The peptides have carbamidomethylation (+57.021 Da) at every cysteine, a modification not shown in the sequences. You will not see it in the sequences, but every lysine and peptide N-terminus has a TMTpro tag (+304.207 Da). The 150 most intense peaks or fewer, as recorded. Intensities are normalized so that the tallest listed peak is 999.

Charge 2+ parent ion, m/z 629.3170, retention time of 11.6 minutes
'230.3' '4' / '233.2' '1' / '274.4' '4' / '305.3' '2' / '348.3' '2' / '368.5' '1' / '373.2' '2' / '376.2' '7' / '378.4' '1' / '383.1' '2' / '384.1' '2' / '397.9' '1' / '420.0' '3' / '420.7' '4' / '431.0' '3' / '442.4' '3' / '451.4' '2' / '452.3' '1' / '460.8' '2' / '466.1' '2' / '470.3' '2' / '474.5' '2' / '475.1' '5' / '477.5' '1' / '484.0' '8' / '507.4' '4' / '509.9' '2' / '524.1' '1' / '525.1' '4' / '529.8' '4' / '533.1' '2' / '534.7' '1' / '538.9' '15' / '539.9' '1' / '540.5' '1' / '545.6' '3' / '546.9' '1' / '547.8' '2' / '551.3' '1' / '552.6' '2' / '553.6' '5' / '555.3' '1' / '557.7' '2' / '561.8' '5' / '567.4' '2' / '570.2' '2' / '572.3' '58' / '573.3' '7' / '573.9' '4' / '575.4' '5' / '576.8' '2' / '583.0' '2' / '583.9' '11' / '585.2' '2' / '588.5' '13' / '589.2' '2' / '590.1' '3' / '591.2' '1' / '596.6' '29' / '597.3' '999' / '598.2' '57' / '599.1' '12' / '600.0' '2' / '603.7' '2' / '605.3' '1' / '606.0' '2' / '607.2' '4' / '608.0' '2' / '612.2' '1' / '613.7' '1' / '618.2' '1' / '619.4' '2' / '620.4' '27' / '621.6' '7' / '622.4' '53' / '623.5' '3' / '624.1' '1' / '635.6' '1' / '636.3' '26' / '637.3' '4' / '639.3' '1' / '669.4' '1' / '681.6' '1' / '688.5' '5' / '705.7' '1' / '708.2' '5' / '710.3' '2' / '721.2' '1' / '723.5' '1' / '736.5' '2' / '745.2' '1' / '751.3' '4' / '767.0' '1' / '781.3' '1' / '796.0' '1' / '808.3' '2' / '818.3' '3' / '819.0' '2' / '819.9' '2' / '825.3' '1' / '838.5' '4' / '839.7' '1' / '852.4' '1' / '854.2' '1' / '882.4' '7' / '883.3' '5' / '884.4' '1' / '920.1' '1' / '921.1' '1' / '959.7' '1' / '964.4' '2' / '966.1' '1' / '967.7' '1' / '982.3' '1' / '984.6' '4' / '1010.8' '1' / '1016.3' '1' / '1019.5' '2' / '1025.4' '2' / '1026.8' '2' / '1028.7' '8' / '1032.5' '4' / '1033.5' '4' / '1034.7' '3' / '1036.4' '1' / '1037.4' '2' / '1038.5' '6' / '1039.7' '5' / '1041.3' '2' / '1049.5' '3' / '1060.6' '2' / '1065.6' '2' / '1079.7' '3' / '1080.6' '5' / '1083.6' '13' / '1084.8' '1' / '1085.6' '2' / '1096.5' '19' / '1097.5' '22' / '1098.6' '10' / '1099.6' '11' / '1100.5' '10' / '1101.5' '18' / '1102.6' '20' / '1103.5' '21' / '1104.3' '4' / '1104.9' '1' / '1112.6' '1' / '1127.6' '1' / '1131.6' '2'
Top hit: AMDNM[+15.9949]TVR
Probability: 0.85
Alternative assignments: something unlisted, 0.15
Elemental formula: C44[13C]7H89N13[15N]2O17S2 | Calculated monoisotopic mass: 1256.6178 Da | Precursor mass error: +1.3 ppm | Intensity explained: 6% | Cleavages seen: 1 of 7 | From protein: Adrenodoxin, mitochondrial (Fdx1, P46656) | Residues whose order the peaks leave open: A1-D3, N4-R8
Ions assigned:
620.4,precursor-H2O^2
622.4,b3
623.5,b3 isotope
636.3,y5
637.3,y5 isotope

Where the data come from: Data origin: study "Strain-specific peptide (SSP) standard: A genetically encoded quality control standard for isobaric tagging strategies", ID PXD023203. Biological source: Mus musculus. The protease used was trypsin. The mass spectrometer used was Orbitrap Eclipse, with CID as the fragmentation method. Expect fragment mass errors of up to 0.5 m/z.